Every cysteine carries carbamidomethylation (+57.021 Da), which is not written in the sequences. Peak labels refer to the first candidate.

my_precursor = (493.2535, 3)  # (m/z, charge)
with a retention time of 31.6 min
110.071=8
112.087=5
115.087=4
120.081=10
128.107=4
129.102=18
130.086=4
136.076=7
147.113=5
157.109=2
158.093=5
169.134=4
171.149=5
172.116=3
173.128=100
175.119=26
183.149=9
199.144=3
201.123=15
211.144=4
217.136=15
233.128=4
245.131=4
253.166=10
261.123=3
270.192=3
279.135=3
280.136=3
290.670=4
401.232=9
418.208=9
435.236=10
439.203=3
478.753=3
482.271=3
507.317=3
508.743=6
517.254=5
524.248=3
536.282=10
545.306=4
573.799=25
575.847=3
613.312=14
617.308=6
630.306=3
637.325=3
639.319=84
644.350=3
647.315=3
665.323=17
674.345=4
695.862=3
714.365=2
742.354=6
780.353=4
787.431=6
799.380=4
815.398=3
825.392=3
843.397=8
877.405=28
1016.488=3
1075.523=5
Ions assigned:
mz,ion
175.119,y1
435.236,y3
536.282,y4
665.323,y5
780.353,y6
877.405,y7
439.203,y7++
517.254,y8++
573.799,y9++
639.319,y10++
695.862,y11++
201.123,b2
157.109,y1-H2O
158.093,y1-NH3
418.208,y3-NH3
647.315,y5-H2O
1016.488,y8-NH3
508.743,y8-NH3++
173.128,a2
217.136,LM-CO internal
233.128,PY-CO internal
245.131,LM internal
261.123,PY internal
270.192,LR internal
401.232,MLR internal
482.271,LRPD internal
112.087,R-NH3 immonium
136.076,Y immonium
Interpretation: SLMLRPDETPYR (0.99)
PTMs: none | Chemical formula: C64H104N18O20S | Precursor error: -0.6 ppm | Intensity explained: 69%

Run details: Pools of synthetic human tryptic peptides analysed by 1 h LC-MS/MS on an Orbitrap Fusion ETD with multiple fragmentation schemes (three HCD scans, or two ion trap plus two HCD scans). Experimental condition: run type: standard. Peptides were fragmented with HCD. These are synthetic peptides, not a digest.